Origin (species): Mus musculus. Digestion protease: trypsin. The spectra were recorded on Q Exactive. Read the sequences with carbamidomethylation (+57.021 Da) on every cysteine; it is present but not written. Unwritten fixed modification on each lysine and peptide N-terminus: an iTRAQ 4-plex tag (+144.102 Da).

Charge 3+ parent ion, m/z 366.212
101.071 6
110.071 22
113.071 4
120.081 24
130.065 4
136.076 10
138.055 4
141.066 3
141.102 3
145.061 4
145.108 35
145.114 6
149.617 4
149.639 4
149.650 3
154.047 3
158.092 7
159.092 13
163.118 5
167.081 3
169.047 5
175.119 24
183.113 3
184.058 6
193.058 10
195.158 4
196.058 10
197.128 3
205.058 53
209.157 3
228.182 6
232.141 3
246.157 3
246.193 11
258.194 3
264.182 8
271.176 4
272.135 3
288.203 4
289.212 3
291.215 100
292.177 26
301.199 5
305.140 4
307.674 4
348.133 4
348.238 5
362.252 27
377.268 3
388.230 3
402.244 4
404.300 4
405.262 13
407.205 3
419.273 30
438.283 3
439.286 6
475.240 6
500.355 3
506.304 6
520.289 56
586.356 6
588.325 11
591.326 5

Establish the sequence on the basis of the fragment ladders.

Precursor m/z 366.212, charge 3+, neutral mass 1095.614 Da.

y series, C-terminal residue first, counted from water plus a proton (19.018):
y1 291.215: +272.197 = K(+144.10)
y2 362.252: +71.037 = A
y3 419.273: +57.021 = G
y4 506.304: +87.031 = S
MH+ exceeds the last y ion by 590.32, corresponding to a stretch of undetermined residues

From a start of one proton (1.007), the b ions read from the N-terminal end:
b1 292.177: +291.170 = F with the terminal +144.10
b2 405.262: +113.085 = L/I
b3 520.289: +115.027 = D
b4 591.326: +71.037 = A

Calculated mass 1095.617 Da; matched peptide FLDASGAK. The steps do not tell L from I, so the letters chosen there are not shown by the ladders.

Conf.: confident
Fragment annotation: y1 291.215, y2 362.252, y3 419.273, y4 506.304, b1 292.177, b2 405.262, b3 520.289, b4 591.326, y3-NH3 402.244, a1 264.182, a2 377.268, internal SG 145.061, F immonium 120.081, cleaved tag 145.108